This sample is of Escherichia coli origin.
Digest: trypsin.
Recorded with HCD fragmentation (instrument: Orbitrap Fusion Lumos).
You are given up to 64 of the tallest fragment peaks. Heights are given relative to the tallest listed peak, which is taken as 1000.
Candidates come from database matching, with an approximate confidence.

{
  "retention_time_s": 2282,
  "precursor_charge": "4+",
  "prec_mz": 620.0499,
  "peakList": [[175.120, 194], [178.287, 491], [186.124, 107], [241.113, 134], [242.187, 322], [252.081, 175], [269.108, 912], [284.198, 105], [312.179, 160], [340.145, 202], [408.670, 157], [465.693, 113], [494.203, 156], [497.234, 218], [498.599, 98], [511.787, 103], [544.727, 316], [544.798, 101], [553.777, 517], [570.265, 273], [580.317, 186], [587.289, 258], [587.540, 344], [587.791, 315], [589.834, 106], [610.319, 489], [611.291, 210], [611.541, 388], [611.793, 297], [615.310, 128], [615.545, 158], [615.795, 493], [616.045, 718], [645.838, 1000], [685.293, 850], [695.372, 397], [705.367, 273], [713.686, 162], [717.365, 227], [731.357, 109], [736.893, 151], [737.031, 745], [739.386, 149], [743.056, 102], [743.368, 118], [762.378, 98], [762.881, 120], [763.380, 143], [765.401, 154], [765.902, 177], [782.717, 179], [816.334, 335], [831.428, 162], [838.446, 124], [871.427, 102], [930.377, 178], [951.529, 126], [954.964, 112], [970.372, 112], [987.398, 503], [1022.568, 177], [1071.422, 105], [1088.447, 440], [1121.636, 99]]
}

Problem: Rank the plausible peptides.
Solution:
* MHAEGRPVDILAVTGNMDEEHR | very high, 99%

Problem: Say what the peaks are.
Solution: 175.120 is y1+ | 241.113 is a2+ | 269.108 is b2+ | 284.198 is LAV internal | 312.179 is y2+ | 340.145 is b3+ | 408.670 is y6++ | 465.693 is y7++ | 494.203 is y8++ | 497.234 is b9++ | 544.727 is y9++ | 553.777 is b10++ | 570.265 is y4+ | 587.289 is y21++++ | 587.540 is y21++++ M+1 | 587.791 is y21++++ M+2 | 610.319 is b11++ | 615.545 is prec-H2O++++ | 615.795 is prec-NH3++++ | 616.045 is prec-NH3++++ M+1 | 645.838 is b12++ | 685.293 is y5+ | 695.372 is b13++ | 736.893 is b14-H2O++ | 737.031 is y20+++ | 765.401 is b15-H2O++ | 765.902 is b15-H2O++ M+1 | 782.717 is y21+++ | 816.334 is y6+ | 831.428 is b16++ | 930.377 is y7+ | 970.372 is y8-NH3+ | 987.398 is y8+ | 1071.422 is y9-NH3+ | 1088.447 is y9+